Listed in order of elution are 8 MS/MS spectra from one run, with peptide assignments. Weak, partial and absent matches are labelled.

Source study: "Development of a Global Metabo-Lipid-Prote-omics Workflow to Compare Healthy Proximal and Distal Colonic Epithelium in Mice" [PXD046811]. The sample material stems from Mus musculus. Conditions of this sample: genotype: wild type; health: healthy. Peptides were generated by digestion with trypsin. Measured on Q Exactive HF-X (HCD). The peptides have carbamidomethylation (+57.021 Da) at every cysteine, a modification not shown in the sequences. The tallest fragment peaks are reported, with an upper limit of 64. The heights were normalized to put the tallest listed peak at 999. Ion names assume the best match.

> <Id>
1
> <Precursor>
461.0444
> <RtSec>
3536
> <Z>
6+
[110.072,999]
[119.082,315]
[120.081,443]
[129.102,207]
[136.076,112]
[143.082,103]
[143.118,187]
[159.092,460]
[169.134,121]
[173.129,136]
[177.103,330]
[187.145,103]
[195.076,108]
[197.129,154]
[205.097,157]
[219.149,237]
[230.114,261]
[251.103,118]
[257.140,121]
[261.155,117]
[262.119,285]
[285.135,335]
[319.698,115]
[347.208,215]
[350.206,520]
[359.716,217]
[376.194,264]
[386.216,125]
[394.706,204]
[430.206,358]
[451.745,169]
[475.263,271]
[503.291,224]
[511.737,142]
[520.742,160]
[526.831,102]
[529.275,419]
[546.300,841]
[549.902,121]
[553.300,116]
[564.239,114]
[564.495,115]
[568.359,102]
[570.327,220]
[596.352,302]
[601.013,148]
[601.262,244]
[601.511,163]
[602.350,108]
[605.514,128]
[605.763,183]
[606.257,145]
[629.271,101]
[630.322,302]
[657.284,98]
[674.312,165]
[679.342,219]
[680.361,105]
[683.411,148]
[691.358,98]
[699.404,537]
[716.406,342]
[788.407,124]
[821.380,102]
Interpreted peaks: 110.072 (imm H), 159.092 (imm W), 120.081 (imm F), 529.275 (y5), 430.206 (y4), 630.322 (y6), 520.742 (y10^2+), 197.129 (b2-H2O), 511.737 (y10-H2O^2+), 187.145 (a2)
Possible peptides:
1. LTQFHFHWGNSNDHGSEHTVD[-18.0106]GTR (20%)
2. LTQFHFHWGNSNDHGSEHTVDGT[-18.0106]R (15%)
3. another sequence or form (65%)
The fragments leave the site open.

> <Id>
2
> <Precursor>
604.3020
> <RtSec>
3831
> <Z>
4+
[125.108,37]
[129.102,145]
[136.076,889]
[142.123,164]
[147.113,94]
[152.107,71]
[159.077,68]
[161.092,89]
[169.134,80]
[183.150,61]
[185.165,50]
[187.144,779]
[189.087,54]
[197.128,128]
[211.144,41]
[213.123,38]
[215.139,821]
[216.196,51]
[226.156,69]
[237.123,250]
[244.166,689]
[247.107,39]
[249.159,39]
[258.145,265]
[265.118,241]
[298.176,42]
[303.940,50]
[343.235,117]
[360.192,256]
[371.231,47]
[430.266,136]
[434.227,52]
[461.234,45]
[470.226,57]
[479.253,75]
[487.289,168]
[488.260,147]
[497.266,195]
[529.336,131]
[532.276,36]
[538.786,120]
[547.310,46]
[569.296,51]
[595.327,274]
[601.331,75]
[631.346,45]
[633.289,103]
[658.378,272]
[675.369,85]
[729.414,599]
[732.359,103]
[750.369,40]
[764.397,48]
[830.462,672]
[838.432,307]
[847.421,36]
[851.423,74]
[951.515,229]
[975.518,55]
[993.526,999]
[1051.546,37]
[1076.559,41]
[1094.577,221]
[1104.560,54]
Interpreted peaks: 136.076 (imm Y), 487.289 (y5), 129.102 (y1-H2O), 147.113 (y1), 161.092 (a2), 601.331 (y6), 851.423 (y8), 1104.560 (y21-H2O^2+), 189.087 (b2), 764.397 (y7), 631.346 (y12^2+), 298.176 (int PLS), 1051.546 (y10)
Possible peptides:
1. TSEAN[-17.0265]HDSSLKPLSISYNPATAK (30%)
2. another sequence or form (70%)

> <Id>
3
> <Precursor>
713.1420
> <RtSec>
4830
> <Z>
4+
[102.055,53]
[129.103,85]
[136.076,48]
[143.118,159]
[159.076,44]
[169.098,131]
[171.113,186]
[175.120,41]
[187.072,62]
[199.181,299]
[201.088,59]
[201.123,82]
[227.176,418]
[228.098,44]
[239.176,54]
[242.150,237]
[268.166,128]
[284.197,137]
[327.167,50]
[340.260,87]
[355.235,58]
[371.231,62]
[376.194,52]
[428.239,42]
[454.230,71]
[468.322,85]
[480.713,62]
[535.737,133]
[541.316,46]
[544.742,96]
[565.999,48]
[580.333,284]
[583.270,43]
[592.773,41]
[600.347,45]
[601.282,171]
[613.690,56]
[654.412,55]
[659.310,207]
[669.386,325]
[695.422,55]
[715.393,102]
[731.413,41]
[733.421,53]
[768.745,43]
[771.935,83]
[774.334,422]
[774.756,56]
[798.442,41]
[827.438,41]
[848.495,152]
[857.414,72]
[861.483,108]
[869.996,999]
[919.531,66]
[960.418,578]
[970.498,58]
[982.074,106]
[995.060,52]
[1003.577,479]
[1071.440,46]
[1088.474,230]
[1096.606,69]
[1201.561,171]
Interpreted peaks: 869.996 (y15^2+), 1003.577 (y18^2+), 669.386 (y18^3+), 580.333 (y15^3+), 171.113 (b2), 143.118 (a2), 284.197 (b3), 268.166 (int PAV), 861.483 (y15-NH3^2+), 715.393 (y12^2+), 771.935 (y13^2+), 1096.606 (y20^2+), 919.531 (y16^2+), 371.231 (b4), 102.055 (imm E), 995.060 (y18-NH3^2+), 175.120 (y1), 731.413 (y20^3+)
Possible peptides:
1. GLLSSAEGEPAVPVLSNHRPPQPLK[+43.0058]GR (25%)
2. another sequence or form (75%)

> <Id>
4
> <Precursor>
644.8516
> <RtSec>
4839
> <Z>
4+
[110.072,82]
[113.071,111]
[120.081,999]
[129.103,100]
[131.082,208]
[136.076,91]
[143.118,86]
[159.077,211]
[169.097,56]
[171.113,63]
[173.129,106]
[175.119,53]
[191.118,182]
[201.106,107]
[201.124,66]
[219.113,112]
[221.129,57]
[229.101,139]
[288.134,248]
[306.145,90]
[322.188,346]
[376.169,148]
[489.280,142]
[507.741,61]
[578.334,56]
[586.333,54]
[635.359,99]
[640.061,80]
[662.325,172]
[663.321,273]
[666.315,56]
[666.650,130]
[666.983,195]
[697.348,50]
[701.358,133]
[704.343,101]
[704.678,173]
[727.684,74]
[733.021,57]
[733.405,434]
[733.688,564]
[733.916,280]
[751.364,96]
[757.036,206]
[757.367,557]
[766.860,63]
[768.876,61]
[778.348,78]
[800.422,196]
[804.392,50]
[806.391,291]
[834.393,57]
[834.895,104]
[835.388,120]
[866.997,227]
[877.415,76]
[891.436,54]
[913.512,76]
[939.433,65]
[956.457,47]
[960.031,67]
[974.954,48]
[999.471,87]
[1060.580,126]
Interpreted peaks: 866.997 (y16^2+), 489.280 (y13^3+), 129.103 (y1-H2O), 635.359 (y11^2+), 143.118 (a2), 110.072 (imm H), 960.031 (y18^2+), 171.113 (b2), 578.334 (y16^3+), 697.348 (b8-H2O)
Possible peptides:
1. GLLSSAEGEPAVPVLSN[-17.0265]HRPPQPLK (20%)
2. GLLSSAEGEPAVPVLSNHRPPQ[-17.0265]PLK (10%)
3. another sequence or form (70%)
The fragments leave the site open.

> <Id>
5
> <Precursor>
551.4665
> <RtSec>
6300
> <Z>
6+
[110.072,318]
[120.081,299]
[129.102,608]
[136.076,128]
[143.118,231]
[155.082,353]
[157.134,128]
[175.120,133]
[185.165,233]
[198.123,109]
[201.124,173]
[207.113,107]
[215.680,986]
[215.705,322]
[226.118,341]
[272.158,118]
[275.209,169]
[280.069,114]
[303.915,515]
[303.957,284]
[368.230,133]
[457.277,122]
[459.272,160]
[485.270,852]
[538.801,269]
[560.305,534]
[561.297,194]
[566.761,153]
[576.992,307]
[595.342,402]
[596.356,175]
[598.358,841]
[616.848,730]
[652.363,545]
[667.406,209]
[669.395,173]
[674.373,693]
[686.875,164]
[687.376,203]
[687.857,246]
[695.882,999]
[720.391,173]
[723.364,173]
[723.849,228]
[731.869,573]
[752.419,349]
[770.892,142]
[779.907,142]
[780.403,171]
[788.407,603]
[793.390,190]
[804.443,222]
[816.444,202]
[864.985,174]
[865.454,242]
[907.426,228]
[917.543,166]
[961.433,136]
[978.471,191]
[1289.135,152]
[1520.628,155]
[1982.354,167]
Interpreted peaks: 695.882 (y12^2+), 485.270 (b5), 598.358 (b6), 616.848 (b13^2+), 788.407 (b16^2+), 731.869 (b15^2+), 652.363 (y11^2+), 560.305 (b12^2+), 155.082 (int PG), 752.419 (y13^2+), 226.118 (int PGA), 110.072 (imm H), 576.992 (y16^3+), 865.454 (b18^2+), 804.443 (y6), 667.406 (y5), 687.376 (y12-NH3^2+), 816.444 (y15^2+), 596.356 (y4), 864.985 (y16^2+), 201.124 (int LS), 669.395 (b7), 723.364 (b15-NH3^2+), 780.403 (b16-NH3^2+ iso1), 917.543 (y7), 686.875 (y12-H2O^2+), 459.272 (y7^2+), 779.907 (b16-NH3^2+), 175.120 (y1), 457.277 (a5)
Possible peptides:
1. KVADALANAAGHLDDLPGALSALSDLHAHK[+43.0058]LR (90%)
Intensity explained: 56% | Bonds covered: 17 of 31

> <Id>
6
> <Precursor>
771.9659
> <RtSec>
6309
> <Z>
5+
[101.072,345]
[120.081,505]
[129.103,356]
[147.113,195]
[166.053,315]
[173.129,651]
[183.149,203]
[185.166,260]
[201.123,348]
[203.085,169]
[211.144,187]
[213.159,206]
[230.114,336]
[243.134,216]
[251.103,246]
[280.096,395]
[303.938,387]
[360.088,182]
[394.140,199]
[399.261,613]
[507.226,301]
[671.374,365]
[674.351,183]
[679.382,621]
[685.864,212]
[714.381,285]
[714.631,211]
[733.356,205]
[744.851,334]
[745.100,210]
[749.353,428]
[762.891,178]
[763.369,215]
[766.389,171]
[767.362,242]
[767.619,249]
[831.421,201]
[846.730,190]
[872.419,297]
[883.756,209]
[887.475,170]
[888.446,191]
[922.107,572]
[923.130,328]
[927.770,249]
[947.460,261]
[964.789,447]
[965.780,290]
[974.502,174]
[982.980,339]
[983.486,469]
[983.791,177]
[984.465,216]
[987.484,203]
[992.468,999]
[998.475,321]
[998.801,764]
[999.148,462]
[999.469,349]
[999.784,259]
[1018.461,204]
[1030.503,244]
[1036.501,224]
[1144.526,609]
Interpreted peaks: 998.801 (b26^3+), 173.129 (a2), 749.353 (y6), 280.096 (y2), 201.123 (b2), 101.072 (imm Q), 166.053 (y1), 507.226 (y4), 1036.501 (b27^3+), 394.140 (y3)
Possible peptides:
1. SIDDLEEKVAHAKEEN[+0.9840]LSMHQMLDQTLLELNNM[+15.9949] (40%)
2. SIDDLEEKVAHAKEENLSMHQMLDQ[+0.9840]TLLELNNM[+15.9949] (5%)
3. another sequence or form (55%)
The fragments leave the site open.

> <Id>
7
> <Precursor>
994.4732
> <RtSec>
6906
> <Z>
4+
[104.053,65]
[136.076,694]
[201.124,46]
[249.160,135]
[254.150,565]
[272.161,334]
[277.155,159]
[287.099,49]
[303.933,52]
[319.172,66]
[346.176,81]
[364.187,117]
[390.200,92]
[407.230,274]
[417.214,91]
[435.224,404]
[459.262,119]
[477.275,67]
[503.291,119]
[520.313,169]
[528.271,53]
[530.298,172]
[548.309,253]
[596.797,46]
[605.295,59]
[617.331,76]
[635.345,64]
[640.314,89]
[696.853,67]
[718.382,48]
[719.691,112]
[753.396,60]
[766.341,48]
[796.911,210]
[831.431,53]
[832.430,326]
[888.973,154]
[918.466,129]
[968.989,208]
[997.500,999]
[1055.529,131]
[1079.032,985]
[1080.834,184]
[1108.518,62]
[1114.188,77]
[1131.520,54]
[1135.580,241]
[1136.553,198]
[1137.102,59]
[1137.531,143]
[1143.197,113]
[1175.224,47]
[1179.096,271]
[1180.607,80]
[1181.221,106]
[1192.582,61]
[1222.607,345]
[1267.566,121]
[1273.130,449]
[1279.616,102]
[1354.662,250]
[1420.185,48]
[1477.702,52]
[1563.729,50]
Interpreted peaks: 997.500 (y19^2+), 1079.032 (y20^2+), 136.076 (imm Y), 254.150 (b3-H2O), 1273.130 (y24^2+), 435.224 (b4), 1222.607 (y23^2+), 272.161 (b3), 832.430 (y16^2+), 407.230 (a4), 1179.096 (y22^2+), 548.309 (b5), 1354.662 (y25^2+), 1135.580 (y21^2+), 796.911 (y15^2+), 968.989 (y18^2+), 530.298 (b5-H2O), 520.313 (a5), 277.155 (int LY), 888.973 (y17^2+), 249.160 (int LY-CO), 1055.529 (y10), 918.466 (y9), 1267.566 (b12), 503.291 (y5), 364.187 (int SLY), 1143.197 (y32^3+), 719.691 (y20^3+), 1279.616 (y12), 417.214 (b4-H2O), 640.314 (y12^2+), 346.176 (int SLY-H2O), 1114.188 (y31^3+), 617.331 (b6-H2O), 477.275 (int SLYL), 696.853 (y13^2+), 319.172 (y3), 104.053 (imm M), 635.345 (b6), 1192.582 (y11), 753.396 (y14^2+), 831.431 (y8), 528.271 (y10^2+), 1563.729 (b29-H2O^2+), 287.099 (int NN[+0.9840]G), 1420.185 (y26^2+), 718.382 (b7-H2O), 201.124 (int SL), 596.797 (y11^2+)
Possible peptides:
1. ASLYLSTNN[+0.9840]GNMYTSSLYGCLASLLSHHSAQELAGSR (65%)
2. ASLYLSTNNGN[+0.9840]MYTSSLYGCLASLLSHHSAQELAGSR (20%)
3. ASLYLSTN[+0.9840]NGNMYTSSLYGCLASLLSHHSAQELAGSR (10%)
The fragments leave the site open.
Source protein: Hydroxymethylglutaryl-CoA synthase, mitochondrial (Hmgcs2, P54869)

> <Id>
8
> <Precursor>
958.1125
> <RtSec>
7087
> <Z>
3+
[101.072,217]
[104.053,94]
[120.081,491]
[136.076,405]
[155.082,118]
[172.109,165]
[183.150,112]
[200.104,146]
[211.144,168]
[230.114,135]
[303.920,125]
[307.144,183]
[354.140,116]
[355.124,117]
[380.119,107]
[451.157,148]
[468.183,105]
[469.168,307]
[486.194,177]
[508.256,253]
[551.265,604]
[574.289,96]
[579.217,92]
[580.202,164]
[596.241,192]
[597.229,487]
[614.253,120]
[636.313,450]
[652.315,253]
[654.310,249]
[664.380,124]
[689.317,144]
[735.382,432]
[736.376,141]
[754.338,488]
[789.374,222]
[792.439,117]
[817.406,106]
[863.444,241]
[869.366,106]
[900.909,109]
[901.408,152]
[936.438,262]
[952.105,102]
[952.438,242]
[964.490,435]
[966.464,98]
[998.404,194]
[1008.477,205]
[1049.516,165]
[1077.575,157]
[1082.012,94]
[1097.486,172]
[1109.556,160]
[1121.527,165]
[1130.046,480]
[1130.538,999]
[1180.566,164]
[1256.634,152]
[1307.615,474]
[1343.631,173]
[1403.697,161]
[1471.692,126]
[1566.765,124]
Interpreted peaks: 551.265 (y4), 120.081 (imm F), 597.229 (b6-NH3), 1130.046 (y18^2+), 136.076 (imm Y), 469.168 (b5-NH3), 936.438 (y7), 652.315 (y5), 952.438 (parent-NH3^3+), 789.374 (y6), 101.072 (a1), 596.241 (b6-H2O), 307.144 (y2), 486.194 (b5), 1343.631 (y10), 172.109 (a2), 1121.527 (y18-NH3^2+), 1049.516 (y8), 1180.566 (y9), 901.408 (y14^2+ iso1), 200.104 (b2), 689.317 (int PFTLDD), 1471.692 (y11), 614.253 (b6), 355.124 (b4-NH3), 354.140 (b4-H2O), 900.909 (y14^2+), 468.183 (b5-H2O), 952.105 (parent-H2O^3+), 574.289 (int PFTLD), 104.053 (imm M)
Possible peptides:
1. QAGN[+0.9840]NQPFTLDDVQYMIFHTPFCK (85%)
2. QAGNN[+0.9840]QPFTLDDVQYMIFHTPFCK (15%)
The fragments leave the site open.
Intensity explained: 48% | Bonds covered: 13 of 23 | Source protein: Hydroxymethylglutaryl-CoA synthase, mitochondrial (Hmgcs2, P54869)